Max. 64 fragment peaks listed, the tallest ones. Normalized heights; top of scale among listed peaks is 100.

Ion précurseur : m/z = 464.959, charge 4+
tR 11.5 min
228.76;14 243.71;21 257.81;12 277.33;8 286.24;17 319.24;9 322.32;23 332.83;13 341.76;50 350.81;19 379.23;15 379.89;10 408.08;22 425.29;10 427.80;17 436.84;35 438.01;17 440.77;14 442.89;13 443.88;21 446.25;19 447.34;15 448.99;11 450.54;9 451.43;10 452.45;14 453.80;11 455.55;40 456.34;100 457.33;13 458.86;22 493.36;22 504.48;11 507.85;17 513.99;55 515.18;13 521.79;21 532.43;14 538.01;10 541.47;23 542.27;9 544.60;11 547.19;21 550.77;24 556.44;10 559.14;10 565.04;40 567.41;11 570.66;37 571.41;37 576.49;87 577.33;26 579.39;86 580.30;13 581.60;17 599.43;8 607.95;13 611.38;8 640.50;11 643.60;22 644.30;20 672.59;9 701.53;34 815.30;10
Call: YRGHENDGLDEDHTAK, 99%
Calculated monoisotopic mass: 1855.8085 Da; Share of listed intensity explained: 32%; Bonds covered: 9 of 15; From protein: Uncharacterized protein (CGI_10027089, K1QJG6); Position in protein: 419-434; Organism: Magallana gigas; Neutral mass: 1855.807 Da; Stretches of unproven order: Y1-H4, G8-L9, T14-K16
Peak assignments:
228.76;14 [?] 243.71;21 [?] 257.81;12 [b4++] 277.33;8 [?] 286.24;17 [?] 319.24;9 [y3+] 322.32;23 [b5++] 332.83;13 [?] 341.76;50 [?] 350.81;19 [?] 379.23;15 [?] 379.89;10 [?] 408.08;22 [?] 425.29;10 [?] 427.80;17 [?] 436.84;35 [b7++] 438.01;17 [?] 440.77;14 [?] 442.89;13 [?] 443.88;21 [?] 446.25;19 [?] 447.34;15 [?] 448.99;11 [?] 450.54;9 [?] 451.43;10 [?] 452.45;14 [?] 453.80;11 [?] 455.55;40 [?] 456.34;100 [y4+] 457.33;13 [y4+ 13C] 458.86;22 [?] 493.36;22 [y9++] 504.48;11 [?] 507.85;17 [?] 513.99;55 [?] 515.18;13 [?] 521.79;21 [b9++] 532.43;14 [?] 538.01;10 [?] 541.47;23 [?] 542.27;9 [?] 544.60;11 [?] 547.19;21 [?] 550.77;24 [y10++] 556.44;10 [?] 559.14;10 [?] 565.04;40 [?] 567.41;11 [?] 570.66;37 [?] 571.41;37 [y5+] 576.49;87 [?] 577.33;26 [?] 579.39;86 [b10++] 580.30;13 [?] 581.60;17 [?] 599.43;8 [?] 607.95;13 [y11++] 611.38;8 [?] 640.50;11 [?] 643.60;22 [?] 644.30;20 [?] 672.59;9 [y12++] 701.53;34 [b12++] 815.30;10 [y7+]

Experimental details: Organism of origin: Magallana gigas. Recorded for this sample: material: gill mitochondria; extract: phosphoprotein-enriched mitochondrial proteins. Cleavage enzyme: trypsin. Which fragmentation method? CID. Low-resolution MS/MS; allow 0.5 m/z on fragment masses.